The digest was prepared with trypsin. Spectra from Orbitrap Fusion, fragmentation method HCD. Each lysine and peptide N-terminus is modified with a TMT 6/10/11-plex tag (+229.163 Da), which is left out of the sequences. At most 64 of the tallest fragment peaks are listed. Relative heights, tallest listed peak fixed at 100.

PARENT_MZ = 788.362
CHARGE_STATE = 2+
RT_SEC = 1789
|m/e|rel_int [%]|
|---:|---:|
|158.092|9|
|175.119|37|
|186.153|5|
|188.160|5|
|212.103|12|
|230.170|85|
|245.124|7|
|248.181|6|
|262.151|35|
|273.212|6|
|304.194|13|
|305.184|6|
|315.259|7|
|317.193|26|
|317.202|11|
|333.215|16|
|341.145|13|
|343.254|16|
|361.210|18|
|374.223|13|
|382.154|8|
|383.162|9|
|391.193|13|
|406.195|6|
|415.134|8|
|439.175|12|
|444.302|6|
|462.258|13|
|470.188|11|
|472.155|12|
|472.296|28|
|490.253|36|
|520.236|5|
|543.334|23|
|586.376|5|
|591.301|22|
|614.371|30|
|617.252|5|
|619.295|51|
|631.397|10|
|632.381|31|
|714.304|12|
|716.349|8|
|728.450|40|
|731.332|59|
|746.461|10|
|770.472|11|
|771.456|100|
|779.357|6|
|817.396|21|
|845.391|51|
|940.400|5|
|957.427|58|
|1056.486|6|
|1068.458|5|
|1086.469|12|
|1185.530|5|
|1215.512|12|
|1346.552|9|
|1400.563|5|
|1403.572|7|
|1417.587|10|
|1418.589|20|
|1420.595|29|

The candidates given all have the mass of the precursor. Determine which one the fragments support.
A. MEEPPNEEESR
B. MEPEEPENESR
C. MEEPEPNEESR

C
Count the b and y ions that match: 13 for A, 11 for B and 15 for C.

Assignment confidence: secure
Peak identities:
* 230.170 = whole tag
* 731.332 = y6
* 957.427 = y8
* 845.391 = b5
* 619.295 = b3
* 175.119 = y1
* 490.253 = b2
* 262.151 = y2
* 591.301 = a3
* 817.396 = a5
* 361.210 = b1
* 333.215 = a1
* 462.258 = a2
* 391.193 = y3
* 341.145 = internal EPN
* 714.304 = y6-NH3
* 212.103 = internal PN
* 1086.469 = y9
* 1215.512 = y10
* 470.188 = internal EPNE
* 158.092 = y1-NH3
* 716.349 = b4
* 245.124 = y2-NH3
* 1056.486 = b7
* 779.357 = precursor-H2O++
* 940.400 = y8-NH3
* 1068.458 = y9-H2O
* 1185.530 = b8
* 520.236 = y4
* 617.252 = y5-NH3